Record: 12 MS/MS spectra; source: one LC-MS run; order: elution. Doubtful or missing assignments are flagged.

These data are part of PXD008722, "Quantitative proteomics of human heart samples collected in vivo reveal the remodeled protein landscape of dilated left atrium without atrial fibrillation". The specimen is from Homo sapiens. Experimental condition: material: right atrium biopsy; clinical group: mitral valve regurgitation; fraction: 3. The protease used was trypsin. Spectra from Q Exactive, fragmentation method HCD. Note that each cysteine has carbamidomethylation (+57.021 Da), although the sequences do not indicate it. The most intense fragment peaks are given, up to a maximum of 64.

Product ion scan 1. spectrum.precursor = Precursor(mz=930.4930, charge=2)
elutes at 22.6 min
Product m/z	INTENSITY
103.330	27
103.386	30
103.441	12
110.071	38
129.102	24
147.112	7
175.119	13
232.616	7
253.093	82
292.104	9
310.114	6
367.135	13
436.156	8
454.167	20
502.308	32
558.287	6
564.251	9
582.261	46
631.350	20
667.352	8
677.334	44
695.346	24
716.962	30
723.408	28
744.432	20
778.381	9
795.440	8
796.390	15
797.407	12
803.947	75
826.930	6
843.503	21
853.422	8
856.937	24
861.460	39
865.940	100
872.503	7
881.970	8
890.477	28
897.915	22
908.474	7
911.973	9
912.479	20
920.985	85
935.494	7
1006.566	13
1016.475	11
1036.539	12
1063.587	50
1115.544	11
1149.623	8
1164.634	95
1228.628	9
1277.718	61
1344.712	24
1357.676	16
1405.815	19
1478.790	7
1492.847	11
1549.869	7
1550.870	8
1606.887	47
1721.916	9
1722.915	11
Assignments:
ion	m/z
y1 +K	147.112
y4 +AQR	502.308
y5 +E	631.350
y6 +I	744.432
y7 +V	843.503
y8 +Y	1006.566
y9 +G	1063.587
y10 +T	1164.634
y11 +I	1277.718
y12 +K	1405.815
y13 +S	1492.847
y14 +G	1549.869
y15 +G	1606.887
y15^2+	803.947
y16 +D	1721.916
y16^2+	861.460
b2 +HD	253.093
b3 +G	310.114
b4 +G	367.135
b5 +S	454.167
b6 +K	582.261
b7 +I	695.346
b8 +T	796.390
b9 +G	853.422
b10 +Y	1016.475
b11 +V	1115.544
b12 +I	1228.628
b13 +E	1357.676
b16^2+ +AQR	856.937
y1-H2O	129.102
y15-NH3^2+	795.440
b3-H2O	292.104
b5-H2O	436.156
b6-H2O	564.251
b7-H2O	677.334
b8-H2O	778.381
a7	667.352
precursor-H2O^2+	920.985
immonium H	110.071
y14 iso1	1550.870
y16 iso1	1722.915
Top candidate: HDGGSKITGYVIEAQRK isolated at M+1 (prob. 0.99)
Formula: C80H131N25O26 | Theoretical neutral mass: 1857.9697 Da | Species: Homo sapiens | Observed mass: 1858.971 Da (M+1 peak)

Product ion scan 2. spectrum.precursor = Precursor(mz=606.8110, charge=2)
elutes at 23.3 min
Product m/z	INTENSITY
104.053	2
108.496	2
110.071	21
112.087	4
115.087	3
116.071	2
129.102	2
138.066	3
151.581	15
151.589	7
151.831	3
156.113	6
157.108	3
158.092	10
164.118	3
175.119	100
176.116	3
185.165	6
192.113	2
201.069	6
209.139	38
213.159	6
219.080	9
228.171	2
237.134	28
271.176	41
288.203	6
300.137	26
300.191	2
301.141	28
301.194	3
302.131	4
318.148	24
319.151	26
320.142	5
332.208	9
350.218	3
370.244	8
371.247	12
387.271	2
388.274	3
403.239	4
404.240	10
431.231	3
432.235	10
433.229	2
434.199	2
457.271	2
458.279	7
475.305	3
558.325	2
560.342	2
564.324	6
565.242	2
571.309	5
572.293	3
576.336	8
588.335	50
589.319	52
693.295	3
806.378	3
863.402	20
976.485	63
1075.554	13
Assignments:
ion	m/z
y1 +R	175.119
y4 +GSN[Deamidated]	434.199
y5 +M	565.242
y6 +Q	693.295
y7 +L	806.378
y8 +G	863.402
y9 +I	976.485
y10 +V	1075.554
b2 +HV	237.134
b3 +I	350.218
y1-H2O	157.108
y1-NH3	158.092
b3-H2O	332.208
a2	209.139
internal VI-CO	185.165
internal VI	213.159
immonium M	104.053
immonium H	110.071
immonium R-NH3	112.087
Top candidate: HVIGLQMGSN[Deamidated]R (prob. 0.99)
Formula: C50H85N17O16S | Theoretical neutral mass: 1211.6081 Da | Species: Homo sapiens | Observed mass: 1211.607 Da

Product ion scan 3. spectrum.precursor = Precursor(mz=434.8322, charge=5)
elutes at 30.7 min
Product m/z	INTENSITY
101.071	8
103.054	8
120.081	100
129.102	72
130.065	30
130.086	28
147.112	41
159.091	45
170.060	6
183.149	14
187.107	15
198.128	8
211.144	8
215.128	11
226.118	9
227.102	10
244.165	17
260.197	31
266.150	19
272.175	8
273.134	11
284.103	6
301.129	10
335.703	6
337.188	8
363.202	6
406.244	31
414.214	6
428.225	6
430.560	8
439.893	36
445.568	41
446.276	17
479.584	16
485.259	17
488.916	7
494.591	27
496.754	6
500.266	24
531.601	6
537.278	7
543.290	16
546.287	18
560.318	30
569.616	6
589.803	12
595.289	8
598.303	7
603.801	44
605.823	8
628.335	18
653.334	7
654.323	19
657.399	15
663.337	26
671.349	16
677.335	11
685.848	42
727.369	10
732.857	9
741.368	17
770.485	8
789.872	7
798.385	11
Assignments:
ion	m/z
y1 +K	147.112
y2 +L	260.197
y3 +W	446.276
y4 +N	560.318
b12^3+	445.568
b13^3+ +F	494.591
b14^3+ +Q	537.278
y1-H2O	129.102
y1-NH3	130.086
y3-NH3^2+	215.128
y4-NH3	543.290
y5-NH3	671.349
y11-H2O^2+	685.848
b2-H2O	226.118
b2-NH3	227.102
internal NW-CO	273.134
internal NW	301.129
internal NWL	414.214
internal DVGR	428.225
immonium Q	101.071
immonium F	120.081
immonium W	159.091
Top candidate: KDVGRPQPGRENFQNWLK isolated at M+1 (prob. 0.90)
Formula: C96H149N31O27 | Theoretical neutral mass: 2168.1239 Da | Species: Homo sapiens | Observed mass: 2169.125 Da (M+1 peak)

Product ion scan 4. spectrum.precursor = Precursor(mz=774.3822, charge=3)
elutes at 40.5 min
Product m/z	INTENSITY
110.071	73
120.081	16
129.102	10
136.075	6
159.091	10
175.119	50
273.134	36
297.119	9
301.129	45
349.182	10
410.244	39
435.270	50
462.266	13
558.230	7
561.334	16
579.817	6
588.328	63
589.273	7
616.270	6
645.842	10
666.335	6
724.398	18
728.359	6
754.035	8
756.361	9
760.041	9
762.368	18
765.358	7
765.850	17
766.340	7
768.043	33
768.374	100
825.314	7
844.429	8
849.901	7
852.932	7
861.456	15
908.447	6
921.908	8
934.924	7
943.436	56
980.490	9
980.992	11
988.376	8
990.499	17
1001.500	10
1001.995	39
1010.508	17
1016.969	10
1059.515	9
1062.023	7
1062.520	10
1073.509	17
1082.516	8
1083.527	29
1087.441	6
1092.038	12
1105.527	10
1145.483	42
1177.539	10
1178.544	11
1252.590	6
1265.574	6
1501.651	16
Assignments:
ion	m/z
y1 +R	175.119
y3 +FI	435.270
y6^2+ +RLD	410.244
y9^2+ +QID	588.328
y10^2+ +D	645.842
y13^2+ +ERE	852.932
y16^2+ +SVE	1010.508
y17^2+ +Y	1092.038
y17^3+	728.359
b2 +HY	301.129
b5 +SVE	616.270
b9	1145.483
b12 +QID	1501.651
b15^2+ +RLD	943.436
b16^2+ +F	1016.969
b17^2+ +I	1073.509
y9-NH3^2+	579.817
y13-NH3^2+	844.429
y14-H2O^2+	908.447
y16-H2O^2+	1001.500
y16-NH3^2+	1001.995
y17-NH3^2+	1083.527
b15-NH3^2+	934.924
a2	273.134
precursor-H2O^3+	768.043
precursor-NH3^3+	768.374
immonium H	110.071
immonium F	120.081
immonium Y	136.075
Top candidate: HYSVEEREDQIDRLDFIR isolated at M+1 (prob. 0.99)
Formula: C100H154N30O34 | Theoretical neutral mass: 2319.1244 Da | Species: Homo sapiens | Observed mass: 2320.125 Da (M+1 peak)

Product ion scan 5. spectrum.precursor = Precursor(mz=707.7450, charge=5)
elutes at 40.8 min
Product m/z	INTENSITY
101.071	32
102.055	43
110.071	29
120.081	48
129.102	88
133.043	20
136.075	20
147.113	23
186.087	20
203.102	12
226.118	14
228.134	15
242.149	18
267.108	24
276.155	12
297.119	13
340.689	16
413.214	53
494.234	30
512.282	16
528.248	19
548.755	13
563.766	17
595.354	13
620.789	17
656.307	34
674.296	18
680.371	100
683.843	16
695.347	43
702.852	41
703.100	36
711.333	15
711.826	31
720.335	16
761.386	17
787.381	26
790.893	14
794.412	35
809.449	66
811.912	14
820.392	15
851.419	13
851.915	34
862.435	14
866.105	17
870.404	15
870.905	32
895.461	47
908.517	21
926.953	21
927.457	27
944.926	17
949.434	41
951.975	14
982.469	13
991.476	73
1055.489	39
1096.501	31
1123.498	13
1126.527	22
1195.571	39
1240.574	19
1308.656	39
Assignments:
ion	m/z
y1 +K	147.113
y2 +E	276.155
y3 +H	413.214
y4 +V	512.282
y6 +PA	680.371
y6^2+	340.689
y7 +N	794.412
y8 +T	895.461
y9 +C	1055.489
y9^2+	528.248
y10 +A	1126.527
y10^2+	563.766
y11 +N	1240.574
y11^2+	620.789
y12^2+ +A	656.307
y13^2+ +Q	720.335
b2 +VQ	228.134
b4 +EH	494.234
b8	820.392
b9 +E	949.434
b10 +F	1096.501
b10^2+	548.755
b11 +V	1195.571
b12 +L	1308.656
b15^2+ +KGE	811.912
b16^2+ +T	862.435
b17^2+ +E	926.953
b18^2+ +E	991.476
y1-H2O	129.102
y13-H2O^2+	711.333
y13-NH3^2+	711.826
b18-H2O^2+	982.469
internal AN	186.087
internal LQ	242.149
internal EH	267.108
immonium Q	101.071
immonium E	102.055
immonium H	110.071
immonium F	120.081
immonium C(cam)	133.043
b17^2+ iso1	927.457
Top candidate: VQEHPASAEFVLKGETEELQANACTNPAVHEK isolated at M+1 (prob. 0.99)
Formula: C151H237N43O53S | Theoretical neutral mass: 3532.6893 Da | Species: Homo sapiens | Observed mass: 3533.689 Da (M+1 peak)

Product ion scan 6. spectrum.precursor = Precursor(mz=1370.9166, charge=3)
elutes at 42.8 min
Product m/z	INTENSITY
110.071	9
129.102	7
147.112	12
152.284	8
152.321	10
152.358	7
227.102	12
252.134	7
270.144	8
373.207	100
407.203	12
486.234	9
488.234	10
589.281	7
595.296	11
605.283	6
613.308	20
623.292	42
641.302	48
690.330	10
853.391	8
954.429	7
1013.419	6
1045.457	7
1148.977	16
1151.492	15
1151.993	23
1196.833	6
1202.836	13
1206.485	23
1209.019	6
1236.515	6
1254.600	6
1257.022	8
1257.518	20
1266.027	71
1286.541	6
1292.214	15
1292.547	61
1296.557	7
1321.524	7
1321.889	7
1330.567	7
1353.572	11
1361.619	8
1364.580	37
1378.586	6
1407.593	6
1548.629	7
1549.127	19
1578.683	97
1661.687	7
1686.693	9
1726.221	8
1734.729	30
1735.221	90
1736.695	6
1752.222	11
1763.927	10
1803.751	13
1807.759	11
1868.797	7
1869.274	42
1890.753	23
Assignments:
ion	m/z
y1 +K	147.112
y3 +PE	373.207
y4 +D	488.234
y5 +T	589.281
y6 +T	690.330
y7 +Y	853.391
y8 +C	1013.419
y10 +PW	1296.557
y11 +G	1353.572
y13 +PQ	1578.683
y15 +ND	1807.759
y29^2+	1734.729
y33^3+	1292.214
b6	641.302
b9 +PSE	954.429
b18^2+	1045.457
b20^2+ +PD	1151.492
b22^2+ +ND	1266.027
b24^2+ +PQ	1378.586
y1-H2O	129.102
y29-NH3^2+	1726.221
b5-H2O	486.234
b6-H2O	623.292
b22-H2O^2+	1257.022
b22-NH3^2+	1257.518
b30-NH3^2+	1752.222
a6	613.308
precursor-NH3^3+	1364.580
internal PE	227.102
internal PAT-H2O	252.134
internal PAT	270.144
internal PATH	407.203
immonium H	110.071
b20^2+ iso1	1151.993
y33^3+ iso1	1292.547
y29^2+ iso1	1735.221
Top candidate: FSPATHPSEGLEENYCRNPDNDPQGPWCYTTDPEK isolated at M+2 (prob. 0.90)
Formula: C176H250N48O63S2 | Theoretical neutral mass: 4107.7276 Da | Species: Homo sapiens | Observed mass: 4109.728 Da (M+2 peak)

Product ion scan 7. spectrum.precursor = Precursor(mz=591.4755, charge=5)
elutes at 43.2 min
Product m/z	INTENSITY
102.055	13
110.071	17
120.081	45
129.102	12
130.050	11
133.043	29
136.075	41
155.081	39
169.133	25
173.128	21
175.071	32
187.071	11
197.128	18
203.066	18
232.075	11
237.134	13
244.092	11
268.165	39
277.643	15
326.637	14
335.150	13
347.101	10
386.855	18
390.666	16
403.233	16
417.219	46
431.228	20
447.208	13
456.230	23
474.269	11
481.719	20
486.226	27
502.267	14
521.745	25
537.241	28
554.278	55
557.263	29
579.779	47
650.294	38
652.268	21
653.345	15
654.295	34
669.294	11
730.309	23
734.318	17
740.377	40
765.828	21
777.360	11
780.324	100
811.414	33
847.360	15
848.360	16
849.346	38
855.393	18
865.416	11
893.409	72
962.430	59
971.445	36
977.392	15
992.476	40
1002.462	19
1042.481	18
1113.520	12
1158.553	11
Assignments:
ion	m/z
y4	417.219
y5 +H	554.278
y5^2+	277.643
y6 +V	653.345
y7 +S	740.377
y8 +A	811.414
y9 +C	971.445
y9^2+	486.226
y10 +A	1042.481
y10^2+	521.745
y11 +A	1113.520
y11^2+	557.263
y13^2+ +GE	650.294
y14^2+ +C	730.309
y15^2+ +A	765.828
y16^2+ +Y	847.360
y19^3+ +PGL	654.295
b2 +HV	237.134
b5 +N[Deamidated]GQ	537.241
b6 +D	652.268
b6^2+	326.637
b7 +Q	780.324
b7^2+	390.666
b8 +I	893.409
b8^2+	447.208
b9 +V	992.476
a8	865.416
internal PG	155.081
internal VP-CO	169.133
internal GE	187.071
internal VP	197.128
internal AC	232.075
internal QD	244.092
internal PGL	268.165
internal CGE	347.101
internal PGLY	431.228
internal PGLYA	502.267
immonium E	102.055
immonium H	110.071
immonium C(cam)	133.043
immonium Y	136.075
Top candidate: HVN[Deamidated]GQDQIVPGLYACGEAACASVHGANR isolated at M+1 (prob. 0.85)
Formula: C122H190N40O42S2 | Theoretical neutral mass: 2951.3403 Da | Species: Homo sapiens | Observed mass: 2952.341 Da (M+1 peak)

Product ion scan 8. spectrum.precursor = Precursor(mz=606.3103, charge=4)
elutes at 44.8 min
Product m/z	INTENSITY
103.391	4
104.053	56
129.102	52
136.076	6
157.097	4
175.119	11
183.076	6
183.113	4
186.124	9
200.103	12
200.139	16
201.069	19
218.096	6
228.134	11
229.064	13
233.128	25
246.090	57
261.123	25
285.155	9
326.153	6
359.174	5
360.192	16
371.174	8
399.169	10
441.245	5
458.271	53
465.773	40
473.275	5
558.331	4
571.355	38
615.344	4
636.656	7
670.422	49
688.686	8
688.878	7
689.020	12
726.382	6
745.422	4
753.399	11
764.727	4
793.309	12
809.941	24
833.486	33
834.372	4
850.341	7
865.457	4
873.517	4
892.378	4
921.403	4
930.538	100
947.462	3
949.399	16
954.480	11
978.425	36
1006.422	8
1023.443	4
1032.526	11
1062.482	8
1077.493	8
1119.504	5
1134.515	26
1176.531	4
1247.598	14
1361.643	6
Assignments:
ion	m/z
y1 +R	175.119
y4 +PSV	458.271
y5 +L	571.355
y6 +V	670.422
y7 +Y	833.486
y8 +P	930.538
y8^2+	465.773
y10^2+ +GK	558.331
y17^2+	954.480
y17^3+	636.656
y19^2+ +GV	1032.526
y19^3+	688.686
y20^3+ +L	726.382
b2 +MN	246.090
b3 +L	359.174
y4-NH3	441.245
b2-NH3	229.064
b4-NH3	399.169
a2	218.096
internal GV-CO	129.102
internal GV	157.097
internal GK	186.124
internal NL-CO	200.139
internal NL	228.134
internal PY-CO	233.128
internal PY	261.123
internal NLG	285.155
internal PYV	360.192
internal PYVL	473.275
immonium M	104.053
immonium Y	136.076
y19^3+ iso1	689.020
Top candidate: MNLGVGAYRDDN[Deamidated]GKPYVLPSVR (prob. 0.85)
Formula: C106H168N30O33S | Theoretical neutral mass: 2421.2111 Da | Species: Homo sapiens | Observed mass: 2421.212 Da

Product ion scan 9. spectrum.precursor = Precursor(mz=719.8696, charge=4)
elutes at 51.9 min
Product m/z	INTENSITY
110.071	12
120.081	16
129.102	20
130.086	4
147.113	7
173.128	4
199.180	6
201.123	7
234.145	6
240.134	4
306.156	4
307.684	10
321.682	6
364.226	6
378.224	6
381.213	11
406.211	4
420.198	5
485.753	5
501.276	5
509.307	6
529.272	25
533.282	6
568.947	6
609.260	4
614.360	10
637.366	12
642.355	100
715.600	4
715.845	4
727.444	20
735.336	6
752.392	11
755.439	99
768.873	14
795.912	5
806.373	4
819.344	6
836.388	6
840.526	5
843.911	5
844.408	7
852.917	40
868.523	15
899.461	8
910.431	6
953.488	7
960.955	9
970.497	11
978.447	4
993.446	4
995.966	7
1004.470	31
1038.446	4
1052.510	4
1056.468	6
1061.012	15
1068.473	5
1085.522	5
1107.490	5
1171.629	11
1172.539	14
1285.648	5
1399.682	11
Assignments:
ion	m/z
y1 +K	147.113
y2 +S	234.145
y3 +F	381.213
y4 +K	509.307
y5 +Q	637.366
y6 +D	752.392
y7 +F	899.461
y8 +A	970.497
y8^2+	485.753
y9 +D	1085.522
y11 +IS	1285.648
y12 +N	1399.682
y13^2+ +H	768.873
y15^2+ +PA	852.917
y15^3+	568.947
y16^2+ +D	910.431
y17^2+ +T	960.955
y18^2+ +S	1004.470
y19^2+ +I	1061.012
b5	529.272
b6 +L	642.355
b6^2+	321.682
b7 +I	755.439
b7^2+	378.224
b8 +I	868.523
b11 +STD	1171.629
b15^2+	795.912
b18^2+ +ISD	953.488
y1-H2O	129.102
y1-NH3	130.086
y15-H2O^2+	843.911
y15-NH3^2+	844.408
y18-NH3^2+	995.966
a5	501.276
a6	614.360
a7	727.444
a8	840.526
internal IS-CO	173.128
internal IS	201.123
internal PAH	306.156
internal PAHN	420.198
internal PAHNI	533.282
immonium H	110.071
immonium F	120.081
Top candidate: GRESVLIISTDPAHNISDAFDQKFSK isolated at M+1 (prob. 0.99)
Formula: C126H199N35O42 | Theoretical neutral mass: 2874.4512 Da | Species: Homo sapiens | Observed mass: 2875.449 Da (M+1 peak)

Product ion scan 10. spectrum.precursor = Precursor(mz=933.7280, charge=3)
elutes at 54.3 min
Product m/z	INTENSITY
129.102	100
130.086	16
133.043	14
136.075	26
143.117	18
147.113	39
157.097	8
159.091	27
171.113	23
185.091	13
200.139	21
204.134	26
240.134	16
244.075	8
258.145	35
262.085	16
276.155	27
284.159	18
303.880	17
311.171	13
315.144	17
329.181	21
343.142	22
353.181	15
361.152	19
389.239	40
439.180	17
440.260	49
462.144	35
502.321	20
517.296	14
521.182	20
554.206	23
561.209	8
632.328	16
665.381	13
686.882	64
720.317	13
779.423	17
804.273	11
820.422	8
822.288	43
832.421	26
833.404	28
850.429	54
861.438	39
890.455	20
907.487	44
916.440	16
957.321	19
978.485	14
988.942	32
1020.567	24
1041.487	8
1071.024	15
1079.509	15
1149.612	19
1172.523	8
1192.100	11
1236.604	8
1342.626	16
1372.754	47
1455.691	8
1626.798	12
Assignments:
ion	m/z
y1 +K	147.113
y2 +E	276.155
y3 +L	389.239
y4 +I	502.321
y5 +Y	665.381
y6 +N	779.423
y7 +Q	907.487
y8 +I	1020.567
y9 +E	1149.612
y17^2+	988.942
b2 +CT	262.085
b3 +V	361.152
b4 +C	521.182
b6 +WD	822.288
y1-H2O	129.102
y1-NH3	130.086
y2-H2O	258.145
y7-NH3	890.455
b2-H2O	244.075
b3-H2O	343.142
b6-H2O	804.273
a1	133.043
internal DPPE	439.180
internal CWD	462.144
internal PPEDD	554.206
internal VCWD	561.209
immonium Y	136.075
immonium W	159.091
Top candidate: CTVCWDPPEDDGGCEIQNYILEK isolated at M+1 (prob. 0.99)
Formula: C118H176N30O43S3 | Theoretical neutral mass: 2797.1670 Da | Species: Homo sapiens | Observed mass: 2798.162 Da (M+1 peak)

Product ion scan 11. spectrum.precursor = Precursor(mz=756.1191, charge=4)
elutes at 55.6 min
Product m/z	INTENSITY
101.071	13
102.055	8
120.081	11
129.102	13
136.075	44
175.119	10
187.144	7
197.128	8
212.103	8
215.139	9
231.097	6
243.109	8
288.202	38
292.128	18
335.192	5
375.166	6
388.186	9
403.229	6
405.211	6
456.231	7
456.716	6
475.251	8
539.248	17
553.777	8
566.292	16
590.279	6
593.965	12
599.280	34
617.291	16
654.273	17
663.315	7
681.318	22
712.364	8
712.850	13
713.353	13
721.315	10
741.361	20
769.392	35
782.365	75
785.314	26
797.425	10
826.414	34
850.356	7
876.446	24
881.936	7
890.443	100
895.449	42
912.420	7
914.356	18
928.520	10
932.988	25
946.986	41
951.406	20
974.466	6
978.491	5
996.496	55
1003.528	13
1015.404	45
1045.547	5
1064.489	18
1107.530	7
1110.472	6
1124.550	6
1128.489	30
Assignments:
ion	m/z
y3 +STK	335.192
y5 +GM[Oxidation]	539.248
y6 +D	654.273
y7 +M	785.314
y8 +E	914.356
y9 +T	1015.404
y10 +L	1128.489
b5	456.231
b8 +IGD	741.361
b11 +GGG	912.420
b11^2+	456.716
b15^2+	663.315
b16^2+ +V	712.850
b17^2+ +I	769.392
b18^2+ +N	826.414
b19^2+ +Q	890.443
b19^3+	593.965
b20^2+ +I	946.986
b21^2+ +L	1003.528
y1-H2O	129.102
y5-CH4SO	475.251
y6-CH4SO	590.279
y7-CH4SO	721.315
y8-CH4SO	850.356
y9-CH4SO	951.406
y10-CH4SO	1064.489
y10-H2O	1110.472
b19-NH3^2+	881.936
b22-NH3^2+	1045.547
internal LT-CO	187.144
internal LT-H2O	197.128
internal LT	215.139
internal TE	231.097
internal NQ	243.109
immonium Q	101.071
immonium E	102.055
b16^2+ iso1	713.353
Top candidate: ARGGNIGDGGGAADRVINQILTEMDGM[Oxidation]STK isolated at M+1 (prob. 0.99)
Formula: C121H206N40O46S2 | Theoretical neutral mass: 3019.4451 Da | Species: Homo sapiens | Observed mass: 3020.447 Da (M+1 peak)

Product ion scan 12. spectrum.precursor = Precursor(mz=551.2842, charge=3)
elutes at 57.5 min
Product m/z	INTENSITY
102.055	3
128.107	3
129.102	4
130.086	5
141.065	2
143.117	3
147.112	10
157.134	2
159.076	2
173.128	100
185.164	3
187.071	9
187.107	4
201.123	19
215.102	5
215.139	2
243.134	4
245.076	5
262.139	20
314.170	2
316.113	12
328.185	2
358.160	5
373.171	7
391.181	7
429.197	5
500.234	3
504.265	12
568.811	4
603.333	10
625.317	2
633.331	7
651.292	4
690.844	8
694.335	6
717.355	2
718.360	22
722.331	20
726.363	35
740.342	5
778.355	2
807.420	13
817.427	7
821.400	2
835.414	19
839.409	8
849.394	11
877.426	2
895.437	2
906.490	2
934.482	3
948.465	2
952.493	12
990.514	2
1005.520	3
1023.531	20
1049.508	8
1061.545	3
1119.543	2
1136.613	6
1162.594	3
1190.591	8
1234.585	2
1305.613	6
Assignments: no ion series assigned
Top candidate: none found
Observed mass: 1650.831 Da